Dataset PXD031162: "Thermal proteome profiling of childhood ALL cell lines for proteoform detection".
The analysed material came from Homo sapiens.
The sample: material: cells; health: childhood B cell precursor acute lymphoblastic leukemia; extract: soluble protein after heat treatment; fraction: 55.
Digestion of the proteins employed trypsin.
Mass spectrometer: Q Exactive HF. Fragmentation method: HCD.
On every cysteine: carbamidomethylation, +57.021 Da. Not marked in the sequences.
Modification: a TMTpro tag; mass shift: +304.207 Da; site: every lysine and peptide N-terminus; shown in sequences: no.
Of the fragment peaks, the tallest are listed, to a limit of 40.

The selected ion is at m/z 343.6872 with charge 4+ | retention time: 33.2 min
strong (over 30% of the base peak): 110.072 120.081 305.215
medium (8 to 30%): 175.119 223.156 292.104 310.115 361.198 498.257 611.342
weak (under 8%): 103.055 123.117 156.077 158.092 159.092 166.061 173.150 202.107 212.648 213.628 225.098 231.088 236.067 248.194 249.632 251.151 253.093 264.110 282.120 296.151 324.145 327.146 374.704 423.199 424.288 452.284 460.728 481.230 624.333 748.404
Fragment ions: 175.119 y(1), 361.198 y(2), 498.257 y(3), 249.632 y(3)^2+, 611.342 y(4), 748.404 y(5), 374.704 y(5)^2+, 460.728 y(7)^2+, 452.284 b(1), 624.333 b(3), 158.092 y(1)-17, 481.230 y(3)-17, 424.288 a(1), 223.156 internal HI-28, 225.098 internal DH-28, 251.151 internal HI, 253.093 internal DH, 296.151 internal HW-28, 310.115 internal GDH, 324.145 internal HW, 423.199 internal GDHI, 110.072 Imm-H, 120.081 Imm-F, 159.092 Imm-W, 305.215 cleaved tag
Proposed sequence: FGDHIHWR, probability 99%
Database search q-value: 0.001; Protein: Thioredoxin domain-containing protein 12 (TXNDC12, O95881); Species: Homo sapiens; Observed mass: 1370.720 Da; Termini: one end was not made by the enzyme